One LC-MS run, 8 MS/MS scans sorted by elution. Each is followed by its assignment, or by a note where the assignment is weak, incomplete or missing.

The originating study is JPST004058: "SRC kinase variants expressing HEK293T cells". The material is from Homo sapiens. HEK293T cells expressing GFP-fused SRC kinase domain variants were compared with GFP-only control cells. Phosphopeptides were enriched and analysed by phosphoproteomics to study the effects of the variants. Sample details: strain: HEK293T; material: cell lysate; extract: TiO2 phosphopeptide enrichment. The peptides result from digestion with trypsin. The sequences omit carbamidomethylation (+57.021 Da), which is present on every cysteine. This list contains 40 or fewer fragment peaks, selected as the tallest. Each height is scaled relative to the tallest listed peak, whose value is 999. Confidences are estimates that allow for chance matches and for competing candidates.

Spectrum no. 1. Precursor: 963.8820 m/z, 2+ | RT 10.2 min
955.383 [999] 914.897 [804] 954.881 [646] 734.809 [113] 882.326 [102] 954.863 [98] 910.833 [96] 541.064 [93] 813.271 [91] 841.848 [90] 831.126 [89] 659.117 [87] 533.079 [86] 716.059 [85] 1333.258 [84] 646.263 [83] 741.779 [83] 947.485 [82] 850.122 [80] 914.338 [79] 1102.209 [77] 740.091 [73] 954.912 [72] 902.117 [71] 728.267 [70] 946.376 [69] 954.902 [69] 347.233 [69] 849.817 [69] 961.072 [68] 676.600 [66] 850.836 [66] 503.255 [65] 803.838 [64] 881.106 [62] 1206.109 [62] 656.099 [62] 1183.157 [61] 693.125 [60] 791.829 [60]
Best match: EDTDHEEKAS[Phospho]NEDVTK
Chance of being right: 50%
Other possibilities: EDT[Phospho]DHEEKASNEDVTK 5%
Positional isomers that this scan does not fully resolve.
Peak labels, assuming the first:
ion	m/z
y3	347.233
b13-H3PO4++	741.779
y14++	841.848
b15-NH3++	882.326
prec-H3PO4++	914.897
prec-H2O++	954.881
prec-NH3++	955.383

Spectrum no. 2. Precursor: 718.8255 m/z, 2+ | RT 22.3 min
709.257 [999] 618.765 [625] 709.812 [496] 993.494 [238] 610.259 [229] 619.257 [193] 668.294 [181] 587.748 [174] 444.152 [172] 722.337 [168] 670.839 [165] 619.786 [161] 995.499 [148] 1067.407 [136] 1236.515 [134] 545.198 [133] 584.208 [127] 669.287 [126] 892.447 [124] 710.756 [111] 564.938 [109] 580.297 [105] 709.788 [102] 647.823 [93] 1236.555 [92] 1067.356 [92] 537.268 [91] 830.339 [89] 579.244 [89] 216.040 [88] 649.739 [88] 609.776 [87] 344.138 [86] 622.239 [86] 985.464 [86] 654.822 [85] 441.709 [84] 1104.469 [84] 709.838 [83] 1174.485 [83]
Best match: TVY[Phospho]TGIDHHWK
Chance of being right: 99%
Explained intensity: 42% | Order taken from the database: G5-I6, W10-K11
Peak labels:
ion	m/z
b3	444.152
b4	545.198
b5-H2O	584.208
y9-NH3++	610.259
y9++	618.765
y10++	668.294
prec-H2O++	709.812
y5	722.337
b7	830.339
y7	892.447
y8	993.494
b9	1104.469
y9	1236.515

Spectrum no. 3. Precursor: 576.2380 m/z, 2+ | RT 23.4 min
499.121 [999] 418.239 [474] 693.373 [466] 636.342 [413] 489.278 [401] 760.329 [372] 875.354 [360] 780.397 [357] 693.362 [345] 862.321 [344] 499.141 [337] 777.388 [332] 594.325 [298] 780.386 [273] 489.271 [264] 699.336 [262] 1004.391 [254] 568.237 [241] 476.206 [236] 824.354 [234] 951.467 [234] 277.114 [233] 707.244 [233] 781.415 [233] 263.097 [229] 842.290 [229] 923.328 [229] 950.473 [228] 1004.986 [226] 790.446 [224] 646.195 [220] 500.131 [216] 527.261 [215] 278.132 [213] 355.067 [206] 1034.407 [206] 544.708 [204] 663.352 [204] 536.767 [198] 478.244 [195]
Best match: FEDSPSY[Phospho]VK
Chance of being right: 75%
Other possibilities: FEDS[Phospho]PSYVK 10%; FEDSPS[Phospho]YVK 5%
Positional isomers that this scan does not fully resolve.
Peak labels, assuming the first:
ion	m/z
b2	277.114
y6	760.329
y7	875.354
y8	1004.391

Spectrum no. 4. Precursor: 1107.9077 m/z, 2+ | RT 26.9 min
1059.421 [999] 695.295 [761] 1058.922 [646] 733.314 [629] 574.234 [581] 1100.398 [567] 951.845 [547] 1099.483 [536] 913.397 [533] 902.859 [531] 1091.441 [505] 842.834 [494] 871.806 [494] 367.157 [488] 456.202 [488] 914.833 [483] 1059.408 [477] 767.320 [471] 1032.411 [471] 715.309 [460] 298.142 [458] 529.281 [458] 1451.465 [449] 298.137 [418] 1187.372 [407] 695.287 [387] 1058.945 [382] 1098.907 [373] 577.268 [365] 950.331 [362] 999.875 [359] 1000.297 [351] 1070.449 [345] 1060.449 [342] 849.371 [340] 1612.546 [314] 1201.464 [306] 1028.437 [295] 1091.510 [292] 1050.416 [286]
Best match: ESVASMGADS[Phospho]GDDFASDGSSSR
Chance of being right: 60%
Other possibilities: ESVAS[Phospho]MGADSGDDFASDGSSSR 25%
Positional isomers that this scan does not fully resolve.
Peak labels, assuming the first:
ion	m/z
b3-H2O	298.142
b5-H2O	456.202
y7	695.295
b8-H2O	715.309
b8	733.314
y9	913.397
y18++	914.833
y19++	950.331
y20++	999.875
y10	1028.437
prec-H3PO4++	1058.922
prec-H3PO4++ iso1	1059.421
prec-H2O++	1098.907
b12	1187.372

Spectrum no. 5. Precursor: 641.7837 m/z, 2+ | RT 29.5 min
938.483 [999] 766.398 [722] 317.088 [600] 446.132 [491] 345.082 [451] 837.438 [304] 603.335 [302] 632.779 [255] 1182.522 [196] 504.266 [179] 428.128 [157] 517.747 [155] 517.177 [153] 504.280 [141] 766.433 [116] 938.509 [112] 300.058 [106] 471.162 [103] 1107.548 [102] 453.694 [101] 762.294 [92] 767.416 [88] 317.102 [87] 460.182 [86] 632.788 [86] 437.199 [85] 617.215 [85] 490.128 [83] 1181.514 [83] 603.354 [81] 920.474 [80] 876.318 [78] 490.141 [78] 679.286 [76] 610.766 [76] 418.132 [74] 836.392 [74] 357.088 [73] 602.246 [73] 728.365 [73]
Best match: TY[Phospho]TAYVDLEK
Chance of being right: 99%
Explained intensity: 62% | Order taken from the database: D7-K10
Peak labels:
ion	m/z
a2	317.088
b2	345.082
b3	446.132
y4	504.266
y5	603.335
prec-H2O++	632.779
y6	766.398
y7	837.438
b7-H2O	876.318
y8-H2O	920.474
y8	938.483
y9	1181.514

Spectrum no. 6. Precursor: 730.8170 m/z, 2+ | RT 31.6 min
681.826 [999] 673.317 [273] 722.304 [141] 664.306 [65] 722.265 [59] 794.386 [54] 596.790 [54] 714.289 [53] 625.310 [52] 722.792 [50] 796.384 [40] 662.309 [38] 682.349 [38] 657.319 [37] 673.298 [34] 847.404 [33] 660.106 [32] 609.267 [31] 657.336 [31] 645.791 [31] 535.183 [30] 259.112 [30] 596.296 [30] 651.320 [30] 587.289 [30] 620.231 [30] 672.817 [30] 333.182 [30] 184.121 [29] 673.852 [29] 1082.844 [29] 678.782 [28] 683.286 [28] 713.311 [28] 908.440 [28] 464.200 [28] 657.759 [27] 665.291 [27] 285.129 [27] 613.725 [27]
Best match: NGS[Phospho]LTNHFSFEK
Chance of being right: 60%
Other possibilities: NGSLT[Phospho]NHFSFEK 30%
Positional isomers that this scan does not fully resolve.
Peak labels, assuming the first:
ion	m/z
b5-H2O	535.183
y10-H3PO4++	596.296
y5	657.319
b11++	657.759
y11-NH3++	665.291
prec-H3PO4++	681.826
prec-NH3++	722.304
y6	794.386
y7	908.440

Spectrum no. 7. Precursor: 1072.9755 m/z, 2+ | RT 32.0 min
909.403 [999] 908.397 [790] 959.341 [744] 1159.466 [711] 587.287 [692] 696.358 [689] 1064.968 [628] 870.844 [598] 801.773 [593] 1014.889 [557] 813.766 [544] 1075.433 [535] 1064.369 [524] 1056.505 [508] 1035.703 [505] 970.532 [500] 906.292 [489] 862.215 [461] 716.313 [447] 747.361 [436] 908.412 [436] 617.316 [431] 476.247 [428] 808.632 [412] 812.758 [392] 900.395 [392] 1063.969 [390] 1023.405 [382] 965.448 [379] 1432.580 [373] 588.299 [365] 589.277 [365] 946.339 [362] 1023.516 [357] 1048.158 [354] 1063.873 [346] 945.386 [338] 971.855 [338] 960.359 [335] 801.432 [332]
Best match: ESLPSTVSANSLY[Phospho]EPEGER
Chance of being right: 90%
Explained intensity: 26% | Order taken from the database: E1-L3, P4-N10, S11-L12, P15-R19
Peak labels:
ion	m/z
y5	587.287
b7-H2O	696.358
y6	716.313
y16++	908.397
y7	959.341
b11-NH3	1056.505
prec-H2O++	1063.969
y9	1159.466

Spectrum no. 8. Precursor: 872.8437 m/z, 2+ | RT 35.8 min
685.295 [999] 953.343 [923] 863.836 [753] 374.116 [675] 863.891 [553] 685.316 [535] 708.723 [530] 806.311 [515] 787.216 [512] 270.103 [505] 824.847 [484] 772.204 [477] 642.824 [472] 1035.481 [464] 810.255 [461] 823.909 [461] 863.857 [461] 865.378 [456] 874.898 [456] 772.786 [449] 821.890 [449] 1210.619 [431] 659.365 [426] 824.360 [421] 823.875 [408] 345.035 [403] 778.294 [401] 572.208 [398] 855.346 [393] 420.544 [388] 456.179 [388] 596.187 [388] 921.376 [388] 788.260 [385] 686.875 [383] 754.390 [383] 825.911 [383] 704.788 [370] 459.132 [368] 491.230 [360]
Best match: HQSY[Phospho]DIENLY[Phospho]FR
Chance of being right: 85%
Explained intensity: 13% | Order taken from the database: H1-Y4, D5-I6, N8-R12
Peak labels:
ion	m/z
b4	596.187
prec-H2O++	863.836
y6	921.376
b7	953.343